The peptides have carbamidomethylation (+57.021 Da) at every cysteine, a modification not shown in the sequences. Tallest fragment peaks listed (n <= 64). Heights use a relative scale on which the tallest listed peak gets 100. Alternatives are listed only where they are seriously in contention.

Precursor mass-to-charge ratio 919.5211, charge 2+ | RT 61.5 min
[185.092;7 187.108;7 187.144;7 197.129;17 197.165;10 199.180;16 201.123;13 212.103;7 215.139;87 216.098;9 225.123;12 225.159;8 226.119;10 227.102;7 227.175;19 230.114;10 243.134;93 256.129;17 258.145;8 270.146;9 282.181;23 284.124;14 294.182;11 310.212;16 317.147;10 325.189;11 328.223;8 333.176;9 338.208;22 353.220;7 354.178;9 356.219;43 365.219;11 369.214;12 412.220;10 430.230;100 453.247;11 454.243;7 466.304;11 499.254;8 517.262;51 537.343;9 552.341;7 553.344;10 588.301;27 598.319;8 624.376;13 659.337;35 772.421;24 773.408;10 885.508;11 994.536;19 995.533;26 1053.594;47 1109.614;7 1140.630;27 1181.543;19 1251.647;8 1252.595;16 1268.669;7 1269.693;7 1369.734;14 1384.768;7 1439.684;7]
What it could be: {"EILLTQSPAIIAASPGEK": 0.99}
PTMs: none | Elemental formula: C82H140N20O27 | Share of listed intensity explained: 71% | Bond coverage: 12 of 17 | Cleavage: one end was not made by the enzyme
Explained peaks: internal SP 185.092, internal IL-CO 199.180, internal TQ-H2O 212.103, a2 215.139, internal QS 216.098, b2-H2O 225.123, internal IL 227.175, internal TQ 230.114, b2 243.134, internal SPA 256.129, y2-H2O 258.145, internal PAI 282.181, internal PGE 284.124, internal TQS 317.147, a3 328.223, y3 333.176, b3-H2O 338.208, b3 356.219, internal SPAI 369.214, y4-H2O 412.220, y4 430.230, internal PAIIA 466.304, y5-H2O 499.254, y5 517.262, internal PAIIAA 537.343, b5-H2O 552.341, y6 588.301, y7 659.337, y8 772.421, y9 885.508, y11 1053.594, y12 1140.630, y13-NH3 1251.647, y14 1369.734

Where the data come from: Protease for the digest: trypsin. Precursors were fragmented using HCD; instrument: Q Exactive.